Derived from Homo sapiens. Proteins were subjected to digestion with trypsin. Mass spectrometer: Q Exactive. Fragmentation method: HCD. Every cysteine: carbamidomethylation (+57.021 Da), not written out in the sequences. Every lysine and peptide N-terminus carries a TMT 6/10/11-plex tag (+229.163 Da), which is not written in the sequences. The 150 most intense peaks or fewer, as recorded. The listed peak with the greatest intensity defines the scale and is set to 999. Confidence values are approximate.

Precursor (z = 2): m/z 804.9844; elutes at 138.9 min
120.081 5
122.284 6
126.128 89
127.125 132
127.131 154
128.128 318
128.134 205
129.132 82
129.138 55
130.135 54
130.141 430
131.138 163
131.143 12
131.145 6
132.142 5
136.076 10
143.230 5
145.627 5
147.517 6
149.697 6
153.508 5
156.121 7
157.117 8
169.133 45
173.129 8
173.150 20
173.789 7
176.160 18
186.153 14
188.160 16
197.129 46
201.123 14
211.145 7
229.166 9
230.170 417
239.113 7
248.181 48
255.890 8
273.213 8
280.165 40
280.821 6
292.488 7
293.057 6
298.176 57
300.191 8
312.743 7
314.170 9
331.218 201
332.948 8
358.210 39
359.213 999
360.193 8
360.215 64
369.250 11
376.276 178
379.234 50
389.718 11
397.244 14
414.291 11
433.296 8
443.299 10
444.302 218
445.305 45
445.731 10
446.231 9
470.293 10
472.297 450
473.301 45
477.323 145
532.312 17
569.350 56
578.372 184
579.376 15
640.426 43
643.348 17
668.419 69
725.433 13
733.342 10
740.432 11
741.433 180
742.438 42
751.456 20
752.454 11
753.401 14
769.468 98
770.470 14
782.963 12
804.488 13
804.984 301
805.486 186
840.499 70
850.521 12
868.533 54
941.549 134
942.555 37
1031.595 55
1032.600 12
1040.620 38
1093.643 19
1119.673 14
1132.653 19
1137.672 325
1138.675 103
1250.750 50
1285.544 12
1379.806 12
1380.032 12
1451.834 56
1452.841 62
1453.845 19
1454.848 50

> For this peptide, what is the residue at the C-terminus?
Lysine (K).

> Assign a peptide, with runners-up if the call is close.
{"EIPVTVYTTK": "almost certain"}

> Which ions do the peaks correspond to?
[(126.128, "reporter ion"), (127.125, "reporter ion"), (127.131, "reporter ion"), (128.128, "reporter ion"), (128.134, "reporter ion"), (129.132, "reporter ion"), (129.138, "reporter ion"), (130.135, "reporter ion"), (130.141, "reporter ion"), (131.138, "reporter ion"), (131.143, "reporter ion"), (131.145, "reporter ion"), (132.142, "reporter ion iso1"), (136.076, "immonium Y"), (169.133, "int. PV-CO"), (173.129, "int. VT-CO"), (197.129, "int. PV"), (201.123, "int. VT"), (211.145, "int. IP"), (230.170, "tag ion"), (280.165, "int. PVT-H2O"), (298.176, "int. PVT"), (300.191, "int. VTV"), (331.218, "a1"), (359.213, "b1"), (360.215, "b1 iso1"), (376.276, "y1"), (397.244, "int. PVTV"), (444.302, "a2"), (445.305, "a2 iso1"), (472.297, "b2"), (473.301, "b2 iso1"), (477.323, "y2"), (569.350, "b3"), (578.372, "y3"), (579.376, "y3 iso1"), (640.426, "a4"), (668.419, "b4"), (741.433, "y4"), (742.438, "y4 iso1"), (751.456, "b5-H2O"), (752.454, "b5-H2O iso1"), (769.468, "b5"), (770.470, "b5 iso1"), (804.984, "p++"), (805.486, "p++ iso1"), (840.499, "y5"), (850.521, "b6-H2O"), (868.533, "b6"), (941.549, "y6"), (942.555, "y6 iso1"), (1031.595, "b7"), (1032.600, "b7 iso1"), (1040.620, "y7"), (1132.653, "b8"), (1137.672, "y8"), (1138.675, "y8 iso1"), (1250.750, "y9")]

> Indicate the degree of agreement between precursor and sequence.
The m/z should be 804.9843 in theory, so the error is +0.2 ppm.

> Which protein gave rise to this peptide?
Periostin (POSTN, Q15063), residues 663 to 672.